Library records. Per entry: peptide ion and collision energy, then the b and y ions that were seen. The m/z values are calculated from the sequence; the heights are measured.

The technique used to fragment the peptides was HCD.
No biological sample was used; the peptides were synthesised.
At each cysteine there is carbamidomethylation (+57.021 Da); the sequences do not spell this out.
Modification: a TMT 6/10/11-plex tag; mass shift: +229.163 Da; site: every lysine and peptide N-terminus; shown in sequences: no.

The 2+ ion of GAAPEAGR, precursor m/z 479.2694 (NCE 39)
> 175.119;49 y1
> 232.140;10 y2
> 287.192;13 b1
> 303.178;71 y3
> 358.229;28 b2
> 429.266;100 b3
> 529.273;15 y5
> 600.310;13 y6
> 655.361;80 b5
> 671.347;8 y7
> 726.398;19 b6
> 783.420;20 b7

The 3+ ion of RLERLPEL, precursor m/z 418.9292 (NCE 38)
> 132.102;100 y1
> 193.639;57 b1^2+
> 250.181;7 b2^2+
> 261.145;7 y2
> 314.703;43 b3^2+
> 358.197;57 y3
> 386.271;14 b1
> 392.753;100 b4^2+
> 449.295;14 b5^2+
> 471.281;14 y4
> 497.822;14 b6^2+
> 562.343;14 b7^2+
> 627.382;21 y5
> 628.398;21 b3
> 756.425;21 y6
> 869.509;14 y7

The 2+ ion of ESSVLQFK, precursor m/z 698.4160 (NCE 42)
> 359.213;58 b1
> 376.276;55 y1
> 446.245;38 b2
> 523.344;56 y2
> 533.277;100 b3
> 632.345;86 b4
> 651.403;30 y3
> 745.429;51 b5
> 764.487;29 y4
> 863.555;5 y5
> 873.488;31 b6
> 950.587;5 y6
> 1020.556;5 b7
> 1037.619;9 y7

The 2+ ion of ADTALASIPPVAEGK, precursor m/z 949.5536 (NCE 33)
> 301.207;3 b1
> 376.276;13 y1
> 416.234;15 b2
> 433.297;16 y2
> 463.779;6 y7^2+
> 517.282;7 b3
> 562.340;7 y3
> 588.319;24 b4
> 633.377;9 y4
> 701.403;21 b5
> 772.440;21 b6
> 829.498;10 y6
> 859.472;39 b7
> 926.551;100 y7
> 972.556;15 b8
> 1039.635;3 y8
> 1126.667;7 y9
> 1197.704;3 y10

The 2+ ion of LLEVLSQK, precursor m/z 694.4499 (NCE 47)
> 343.254;99 b1
> 376.276;35 y1
> 402.263;1 y5^2+
> 456.338;45 b2
> 504.334;14 y2
> 585.381;100 b3
> 591.366;28 y3
> 684.449;30 b4
> 704.450;15 y4
> 797.533;9 b5
> 803.519;5 y5
> 884.565;3 b6
> 932.561;4 y6
> 1045.646;3 y7

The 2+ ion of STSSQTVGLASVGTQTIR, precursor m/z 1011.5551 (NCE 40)
> 175.119;100 y1
> 288.203;19 y2
> 317.202;56 b1
> 418.250;28 b2
> 505.282;15 b3
> 517.309;9 y4
> 592.314;31 b4
> 675.378;28 y6
> 720.373;50 b5
> 774.447;11 y7
> 821.420;47 b6
> 861.479;20 y8
> 920.489;24 b7
> 932.516;15 y9
> 977.510;51 b8
> 1090.594;17 b9
> 1102.621;49 y11
> 1201.690;20 y12
> 1248.663;11 b11
> 1302.738;20 y13

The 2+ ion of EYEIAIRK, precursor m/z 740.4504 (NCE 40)
> 358.753;4 y4^2+
> 359.213;69 b1
> 376.276;100 y1
> 415.295;12 y5^2+
> 522.276;34 b2
> 532.377;9 y2
> 552.816;6 b7^2+
> 561.348;19 y7^2+
> 645.461;7 y3
> 651.319;100 b3
> 716.498;14 y4
> 764.403;63 b4
> 829.582;29 y5
> 835.440;69 b5
> 948.524;29 b6
> 958.625;15 y6
> 1121.688;43 y7

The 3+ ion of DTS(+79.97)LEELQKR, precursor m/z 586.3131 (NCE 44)
> 175.119;100 y1
> 330.721;5 y3^2+
> 345.197;57 b1
> 387.263;41 y4^2+
> 446.245;15 b2
> 451.785;30 y5^2+
> 572.848;9 y7^2+
> 660.435;4 y3
> 773.519;9 y4
> 902.562;7 y5
> 1031.605;6 y6

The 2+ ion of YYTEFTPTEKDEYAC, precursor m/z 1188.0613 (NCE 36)
> 179.048;5 y1
> 250.086;4 y2
> 393.234;100 b1
> 556.297;60 b2
> 657.345;36 b3
> 786.387;86 b4
> 859.956;14 b10^2+
> 917.469;59 b11^2+
> 933.456;60 b5
> 981.990;43 b12^2+
> 1014.476;22 y6
> 1034.503;46 b6
> 1063.522;26 b13^2+
> 1099.041;14 b14^2+
> 1143.519;7 y7
> 1232.604;5 b8
> 1244.567;4 y8
> 1341.619;39 y9
> 1361.646;4 b9
> 1442.667;10 y10
> 1589.735;5 y11

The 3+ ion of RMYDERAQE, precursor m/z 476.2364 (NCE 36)
> 148.060;21 y1
> 193.639;23 b1^2+
> 398.205;100 b4^2+
> 462.726;32 b5^2+
> 503.257;26 y4
> 576.295;27 b7^2+
> 632.300;85 y5
> 747.327;28 y6
> 795.402;12 b4
> 910.390;19 y7
> 1041.431;19 y8

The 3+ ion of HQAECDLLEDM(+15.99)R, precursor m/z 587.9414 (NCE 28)
> 175.119;2 y1
> 248.147;16 b2^2+
> 283.666;17 b3^2+
> 322.154;15 y2
> 340.158;3 y5^2+
> 348.187;26 b4^2+
> 367.229;11 b1
> 396.700;2 y6^2+
> 428.203;12 b5^2+
> 437.181;8 y3
> 485.716;100 b6^2+
> 495.288;7 b2
> 534.228;3 y8^2+
> 542.258;25 b7^2+
> 566.224;27 y4
> 566.325;24 b3
> 598.800;4 b8^2+
> 663.321;1 b9^2+
> 679.308;24 y5
> 695.367;10 b4
> 720.835;2 b10^2+
> 792.392;7 y6
> 855.398;1 b5
> 907.419;6 y7
> 970.425;6 b6
> 1067.450;4 y8
> 1083.509;2 b7
> 1196.492;1 y9

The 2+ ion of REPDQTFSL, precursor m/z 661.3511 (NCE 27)
> 132.102;4 y1
> 219.134;30 y2
> 364.200;92 b4^2+
> 366.202;11 y3
> 386.271;8 b1
> 428.230;16 b5^2+
> 467.250;1 y4
> 478.754;24 b6^2+
> 515.314;19 b2
> 552.288;88 b7^2+
> 595.309;30 y5
> 595.804;100 b8^2+
> 727.394;47 b4
> 807.388;10 y7
> 855.452;4 b5
> 956.500;4 b6
> 1103.568;6 b7